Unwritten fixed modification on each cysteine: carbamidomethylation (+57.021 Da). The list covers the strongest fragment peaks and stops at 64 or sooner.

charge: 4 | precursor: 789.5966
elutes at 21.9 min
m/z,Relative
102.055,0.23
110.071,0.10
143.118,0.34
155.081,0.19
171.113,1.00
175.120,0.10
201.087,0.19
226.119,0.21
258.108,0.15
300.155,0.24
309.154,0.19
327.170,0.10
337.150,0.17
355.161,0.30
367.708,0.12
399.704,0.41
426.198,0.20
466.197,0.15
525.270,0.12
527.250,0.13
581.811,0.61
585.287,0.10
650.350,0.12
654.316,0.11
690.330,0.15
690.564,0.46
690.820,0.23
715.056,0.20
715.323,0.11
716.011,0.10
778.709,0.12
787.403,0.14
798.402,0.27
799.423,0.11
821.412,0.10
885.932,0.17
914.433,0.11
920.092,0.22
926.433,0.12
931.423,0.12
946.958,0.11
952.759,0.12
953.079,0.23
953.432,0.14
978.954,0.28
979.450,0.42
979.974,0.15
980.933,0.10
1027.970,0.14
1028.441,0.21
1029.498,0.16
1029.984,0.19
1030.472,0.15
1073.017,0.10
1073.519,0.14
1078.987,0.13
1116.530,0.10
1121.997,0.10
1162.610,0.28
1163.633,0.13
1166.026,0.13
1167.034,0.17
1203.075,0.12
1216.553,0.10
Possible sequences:
1. VAEPGAEATSSTGEES[+79.9663]GSEHPPAVPM[+15.9949]HNKR 55%
2. VAEPGAEATSSTGEESGS[+79.9663]EHPPAVPM[+15.9949]HNKR 35%
What each peak is (first sequence): 175.120 y1 | 798.402 y6 | 399.704 y6^2 | 1162.610 y10 | 581.811 y10^2 | 650.350 y11^2 | 1121.997 y20^2 | 952.759 y27^3 | 171.113 b2 | 300.155 b3 | 525.270 b6 | 654.316 b7 | 367.708 y6-CH4SO^2 | 821.412 y15-H3PO4^2 | 885.932 y16-H3PO4^2 | 978.954 y18-H3PO4^2 | 1116.530 y21-H3PO4^2 | 1167.034 y22-H3PO4^2 | 143.118 a2 | 226.119 int. PGA | 258.108 int. GAE | 355.161 int. AEPG | 426.198 int. PGAEA | 527.250 int. PGAEAT | 102.055 E immonium | 110.071 H immonium | 979.450 y18-H3PO4^2 iso1

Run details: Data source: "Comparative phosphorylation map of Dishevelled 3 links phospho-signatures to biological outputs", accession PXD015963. Species of origin: Homo sapiens. Sample details: strain: HEK293T; material: cells, anti-FLAG immunoprecipitate (DVL3 gel band); genotype: FLAG-DVL3 overexpression; treatment: CK2α co-expression; extract: TiO2 phosphopeptide enrichment. Proteolysis was carried out with trypsin. Setup: LTQ Orbitrap Elite, HCD.